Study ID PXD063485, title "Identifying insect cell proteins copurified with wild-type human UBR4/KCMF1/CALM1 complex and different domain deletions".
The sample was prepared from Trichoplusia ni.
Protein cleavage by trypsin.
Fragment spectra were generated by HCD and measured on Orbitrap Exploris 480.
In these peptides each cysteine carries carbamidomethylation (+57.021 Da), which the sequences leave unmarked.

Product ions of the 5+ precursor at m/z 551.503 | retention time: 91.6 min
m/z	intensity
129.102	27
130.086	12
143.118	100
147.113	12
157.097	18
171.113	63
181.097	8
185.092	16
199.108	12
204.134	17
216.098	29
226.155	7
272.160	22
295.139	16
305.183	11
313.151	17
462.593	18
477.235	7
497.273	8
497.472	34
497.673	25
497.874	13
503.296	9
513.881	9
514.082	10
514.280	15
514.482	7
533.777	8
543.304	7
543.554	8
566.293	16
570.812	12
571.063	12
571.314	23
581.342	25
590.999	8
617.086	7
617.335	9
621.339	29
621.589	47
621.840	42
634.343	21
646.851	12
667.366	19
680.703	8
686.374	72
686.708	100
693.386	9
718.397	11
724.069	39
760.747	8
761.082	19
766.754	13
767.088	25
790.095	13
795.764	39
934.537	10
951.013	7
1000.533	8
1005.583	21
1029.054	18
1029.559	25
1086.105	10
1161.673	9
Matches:
  GLTPSQIGVMLRDSHGVAQVRFVTGK | 0.99
Monoisotopic mass: 2752.4807 Da
Share of listed intensity explained: 66%
Backbone bonds with an ion: 14 of 25
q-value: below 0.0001
Protein: Small ribosomal subunit protein uS15 (LOC113500060, A0A7E5W784)
Location: 44-69
Residues the ladder does not order: G1-L2, M10-D13, S14-H15, G16-V17, A18-V23
Assigned peaks:
y1-H2O 129.102
y1-NH3 130.086
a2 143.118
y1 147.113
int GV 157.097
b2 171.113
int TP-H2O 181.097
int PS 185.092
int TP 199.108
y2 204.134
int SQ 216.098
b3 272.160
int PSQ-H2O 295.139
y3 305.183
int PSQ 313.151
y13^3 462.593
y23^5 497.273
y9^2 503.296
b6-H2O 566.293
y11^2 581.342
y17^3 634.343
y18^3 667.366
y19^3 686.374
y19^3+i 686.708
y13^2 693.386
y20^3 724.069
y21^3 766.754
y21^3+i 767.088
y22^3 795.764
y17^2 951.013
y9 1005.583
y19^2 1029.054
y19^2+i 1029.559
y11 1161.673